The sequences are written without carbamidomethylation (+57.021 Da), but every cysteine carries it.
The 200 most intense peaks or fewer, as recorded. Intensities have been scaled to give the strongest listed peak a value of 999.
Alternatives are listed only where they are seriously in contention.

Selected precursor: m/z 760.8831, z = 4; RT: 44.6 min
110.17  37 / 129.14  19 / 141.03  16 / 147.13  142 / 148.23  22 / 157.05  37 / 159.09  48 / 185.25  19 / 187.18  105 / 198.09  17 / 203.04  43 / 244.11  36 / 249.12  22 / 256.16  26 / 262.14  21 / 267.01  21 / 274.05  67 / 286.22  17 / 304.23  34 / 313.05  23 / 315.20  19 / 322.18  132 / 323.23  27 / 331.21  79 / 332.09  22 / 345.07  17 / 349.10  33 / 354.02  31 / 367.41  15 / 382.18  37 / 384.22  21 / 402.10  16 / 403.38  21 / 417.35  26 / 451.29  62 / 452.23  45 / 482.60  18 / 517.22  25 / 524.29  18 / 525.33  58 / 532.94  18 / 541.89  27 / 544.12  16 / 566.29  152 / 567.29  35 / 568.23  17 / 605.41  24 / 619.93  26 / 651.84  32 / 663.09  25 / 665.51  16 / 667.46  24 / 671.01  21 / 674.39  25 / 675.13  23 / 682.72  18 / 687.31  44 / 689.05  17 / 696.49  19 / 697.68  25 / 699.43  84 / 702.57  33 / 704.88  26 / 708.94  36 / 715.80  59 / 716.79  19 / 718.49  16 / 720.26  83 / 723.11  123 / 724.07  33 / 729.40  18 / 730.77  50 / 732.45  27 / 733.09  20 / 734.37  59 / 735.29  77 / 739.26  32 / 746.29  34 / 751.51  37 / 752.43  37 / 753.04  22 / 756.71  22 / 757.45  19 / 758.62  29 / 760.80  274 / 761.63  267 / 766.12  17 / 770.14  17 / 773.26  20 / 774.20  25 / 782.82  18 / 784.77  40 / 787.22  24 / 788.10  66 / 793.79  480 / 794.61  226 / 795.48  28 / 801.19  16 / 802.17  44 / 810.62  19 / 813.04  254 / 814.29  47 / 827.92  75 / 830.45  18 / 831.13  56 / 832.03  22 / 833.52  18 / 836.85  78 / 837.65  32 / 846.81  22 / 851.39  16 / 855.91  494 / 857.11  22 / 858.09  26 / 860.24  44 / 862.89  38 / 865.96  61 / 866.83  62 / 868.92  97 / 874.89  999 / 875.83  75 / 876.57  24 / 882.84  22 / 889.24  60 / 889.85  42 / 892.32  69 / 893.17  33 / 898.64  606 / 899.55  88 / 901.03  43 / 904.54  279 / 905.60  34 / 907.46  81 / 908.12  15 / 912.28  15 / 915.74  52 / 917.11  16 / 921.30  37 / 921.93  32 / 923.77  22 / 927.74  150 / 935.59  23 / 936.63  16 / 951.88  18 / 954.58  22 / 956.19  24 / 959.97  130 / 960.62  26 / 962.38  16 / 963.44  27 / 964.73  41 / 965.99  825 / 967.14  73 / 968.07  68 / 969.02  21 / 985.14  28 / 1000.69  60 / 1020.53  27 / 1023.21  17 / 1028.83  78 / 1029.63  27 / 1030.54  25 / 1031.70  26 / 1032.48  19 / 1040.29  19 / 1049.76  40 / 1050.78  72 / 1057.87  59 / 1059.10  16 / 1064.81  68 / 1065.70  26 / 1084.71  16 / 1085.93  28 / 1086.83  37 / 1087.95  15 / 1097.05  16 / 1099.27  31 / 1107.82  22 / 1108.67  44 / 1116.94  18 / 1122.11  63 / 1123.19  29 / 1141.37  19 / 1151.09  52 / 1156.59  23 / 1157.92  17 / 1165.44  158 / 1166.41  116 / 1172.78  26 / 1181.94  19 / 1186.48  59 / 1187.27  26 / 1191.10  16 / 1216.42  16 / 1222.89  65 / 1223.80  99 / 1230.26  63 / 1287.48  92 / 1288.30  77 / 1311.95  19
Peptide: ALHEDPAVESPVRPATRNPQLVGEGASDAG - 90%
Mods: none
Calculated mass: 3039.5010 Da
Mass error: +0.8 ppm
Explained intensity: 28%
Bond coverage: 11 of 29
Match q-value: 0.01
Measured neutral mass: 3039.503 Da
Stretches of unproven order: A1-H3, P6-A7, V8-V12, R13-Q20, L21-E24, A29-G30
Labelled peaks:
imm. H	110.17
y2	147.13
y3	262.14
b3	322.18
y4	349.10
b4	451.29
b5	566.29
b5 isotope	567.29
b20^3+	723.11
b7	734.37
b22^3+ or y24^3+	793.79
b24^3+	855.91
b25^3+	874.89
y18^2+	898.64
y27^3+	907.46

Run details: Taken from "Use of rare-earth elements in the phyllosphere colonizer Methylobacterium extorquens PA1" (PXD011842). The origin of the sample is Methylorubrum extorquens PA1. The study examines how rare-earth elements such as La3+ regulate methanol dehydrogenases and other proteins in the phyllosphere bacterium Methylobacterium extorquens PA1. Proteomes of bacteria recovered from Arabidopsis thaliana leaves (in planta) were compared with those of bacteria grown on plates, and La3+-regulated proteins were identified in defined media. Sample conditions: strain: PA1; material: bacterial cells. Protease: trypsin. Instrument: Orbitrap Fusion (fragmentation by HCD). The fragment scans are low resolution (about ±0.5 m/z).